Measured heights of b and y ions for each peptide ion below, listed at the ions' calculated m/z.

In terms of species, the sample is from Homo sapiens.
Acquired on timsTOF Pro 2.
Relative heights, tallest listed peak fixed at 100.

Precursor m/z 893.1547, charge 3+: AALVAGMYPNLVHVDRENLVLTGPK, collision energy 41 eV
244.17   13 y2; 256.17   100 b3; 301.19   62 y3; 355.23   76 b4;
402.23   90 y4; 426.27   66 b5; 483.29   58 b6; 515.32   59 y5;
563.83   29 y10^2+; 614.33   59 b7; 614.39   12 y6; 669.36   66 b13^2+;
670.88   42 y12^2+; 777.40   47 b8; 841.51   22 y8; 874.45   58 b9;
902.51   12 y16^2+; 951.03   38 y17^2+; 1032.54   62 b19^2+; 1032.57   54 y18^2+;
1098.09   82 y19^2+; 1101.58   27 b11; 1126.60   82 y20^2+; 1126.66   17 y10;
1162.11   79 y21^2+; 1200.64   22 b12; 1211.65   50 y22^2+; 1268.19   34 y23^2+;
1436.77   13 b14

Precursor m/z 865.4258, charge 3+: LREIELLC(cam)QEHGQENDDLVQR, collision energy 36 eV
402.25   57 y3; 512.32   100 b4; 515.33   36 y4; 630.36   40 y5;
641.36   69 b5; 655.81   60 y11^2+; 711.36   88 b11^2+; 739.87   68 b12^2+;
803.90   67 b13^2+; 859.43   68 y7; 867.53   29 b7; 868.43   29 b14^2+;
920.92   53 y15^2+; 988.47   13 y8; 1040.47   16 b17^2+; 1116.53   13 y9;
1146.55   19 b19^2+; 1173.55   73 y10; 1284.66   33 b10; 1310.61   29 y11;
1439.65   49 y12

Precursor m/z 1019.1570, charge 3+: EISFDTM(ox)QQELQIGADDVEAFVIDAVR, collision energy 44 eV
330.17   43 b3; 345.22   40 y3; 460.25   59 y4; 477.23   67 b4;
573.34   84 y5; 592.26   29 b5; 672.40   100 y6; 795.41   53 y15^2+;
819.47   87 y7; 890.51   44 y8; 968.40   13 b8; 1019.55   48 y9;
1096.46   56 b9; 1225.50   13 b10; 1233.65   59 y11; 1338.59   13 b11;
1348.67   27 y12; 1419.71   63 y13; 1466.65   49 b12; 1476.73   29 y14;
1579.73   29 b13; 1636.75   13 b14

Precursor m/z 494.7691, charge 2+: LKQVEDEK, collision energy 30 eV
276.16   96 y2; 370.24   88 b3; 391.18   74 y3; 469.31   24 b4;
520.22   15 y4; 598.36   29 b5; 619.29   100 y5; 747.35   42 y6;
875.45   51 y7

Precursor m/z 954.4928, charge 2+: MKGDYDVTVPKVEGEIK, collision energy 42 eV
809.35   31 b7; 899.52   100 y8; 910.40   18 b8; 1099.64   68 y10;
1313.73   40 y12

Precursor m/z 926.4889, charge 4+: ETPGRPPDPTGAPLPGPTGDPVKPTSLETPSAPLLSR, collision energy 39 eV
231.10   39 b2; 328.71   100 y6^2+; 420.75   93 y8^2+; 471.27   78 y9^2+;
474.23   80 b9^2+; 488.32   62 y4; 541.27   91 b5; 585.37   45 y5;
588.79   29 b12^2+; 637.31   75 b13^2+; 693.85   38 b14^2+; 734.90   79 y14^2+;
742.38   34 b15^2+; 743.44   13 y7; 819.42   18 b17^2+; 840.49   63 y8;
850.41   50 b8; 897.01   13 y17^2+; 941.54   46 y9; 947.46   37 b9;
983.04   30 y19^2+; 1048.51   29 b10; 1070.58   28 y10; 1082.09   74 y21^2+;
1110.60   93 y22^2+; 1159.12   83 y23^2+; 1176.56   64 b12; 1183.67   16 y11;
1215.67   61 y24^2+; 1264.19   42 y25^2+; 1299.71   74 y26^2+; 1381.70   61 b28^2+;
1386.70   59 b14; 1432.23   14 b29^2+; 1468.80   76 y14; 1480.75   13 b30^2+;
1540.78   18 b16

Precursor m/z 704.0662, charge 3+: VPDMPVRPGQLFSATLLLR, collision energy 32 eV
312.16   41 b3; 443.20   16 b4; 514.37   100 y4; 539.28   17 b10^2+;
615.42   78 y5; 686.46   74 y6; 773.49   14 y7; 834.50   30 y15^2+;
900.02   85 y16^2+; 920.56   87 y8; 957.54   68 y17^2+; 1315.77   23 y12

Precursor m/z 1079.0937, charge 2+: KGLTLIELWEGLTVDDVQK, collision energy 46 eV
374.24   21 y3; 400.26   38 b4; 489.27   78 y4; 513.34   22 b5;
604.29   47 y5; 626.42   45 b6; 703.36   100 y6; 755.47   53 b7;
804.41   72 y7; 868.55   69 b8; 974.52   19 y9; 1054.63   17 b9;
1103.56   76 y10; 1183.67   22 b10; 1240.69   71 b11; 1289.64   90 y11;
1353.78   17 b12; 1402.72   40 y12; 1531.76   41 y13; 1553.89   59 b14;
1644.85   53 y14

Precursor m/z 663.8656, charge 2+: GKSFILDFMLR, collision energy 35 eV
273.16   31 b3; 288.20   10 y2; 419.24   36 y3; 420.22   21 b4;
533.31   48 b5; 566.31   29 y4; 681.34   34 y5; 761.42   17 b7;
794.42   68 y6; 907.51   49 y7; 908.49   33 b8; 1054.58   46 y8;
1141.61   100 y9; 1152.61   39 b10

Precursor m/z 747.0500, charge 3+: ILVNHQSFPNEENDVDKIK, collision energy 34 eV
227.18   65 b2; 326.24   63 b3; 416.23   61 y7^2+; 440.29   45 b4;
470.26   39 b8^2+; 503.32   17 y4; 545.27   51 y9^2+; 575.80   44 b10^2+;
577.35   30 b5; 602.30   65 y10^2+; 602.39   28 y5; 640.33   100 b11^2+;
650.82   40 y11^2+; 717.41   80 y6; 767.87   50 y13^2+; 792.44   29 b7;
831.46   82 y7; 939.50   12 b8; 957.45   66 y16^2+; 960.50   13 y8;
990.48   30 b17^2+; 1006.99   54 y17^2+; 1047.02   85 b18^2+; 1063.53   61 y18^2+;
1089.54   12 y9; 1203.59   12 y10; 1300.64   15 y11; 1447.71   51 y12

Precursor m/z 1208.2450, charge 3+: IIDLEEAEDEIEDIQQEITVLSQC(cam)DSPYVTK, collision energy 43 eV
248.16   43 y2; 347.23   98 y3; 510.29   100 y4; 584.33   45 b5;
607.34   84 y5; 649.31   57 y11^2+; 694.38   36 y6; 698.84   50 y12^2+;
713.37   41 b6; 749.37   25 y13^2+; 784.41   28 b7; 809.40   18 y7;
870.43   36 y15^2+; 913.45   19 b8; 969.43   9 y8; 998.49   28 y17^2+;
1028.48   9 b9; 1055.03   10 y18^2+; 1097.49   40 y9; 1157.52   55 b10;
1177.07   20 y20^2+; 1184.53   24 y10; 1270.60   35 b11; 1297.61   25 y11;
1298.13   9 y22^2+; 1355.64   49 y23^2+; 1396.68   12 y12; 1399.65   13 b12;
1420.16   10 y24^2+; 1497.73   11 y13; 1610.81   19 y14; 1627.76   55 b14;
1641.27   23 y28^2+

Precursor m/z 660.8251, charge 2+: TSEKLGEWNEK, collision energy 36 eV
318.13   100 b3; 390.20   66 y3; 762.34   86 y6; 875.43   32 y7;
1003.52   72 y8; 1132.56   51 y9; 1174.54   73 b10; 1219.60   37 y10

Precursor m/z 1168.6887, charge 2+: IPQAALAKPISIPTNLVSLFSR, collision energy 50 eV
409.22   25 y3; 481.28   60 b5; 594.36   100 b6; 793.49   31 b8;
1133.63   45 y10; 1246.72   69 y11; 1543.88   58 y14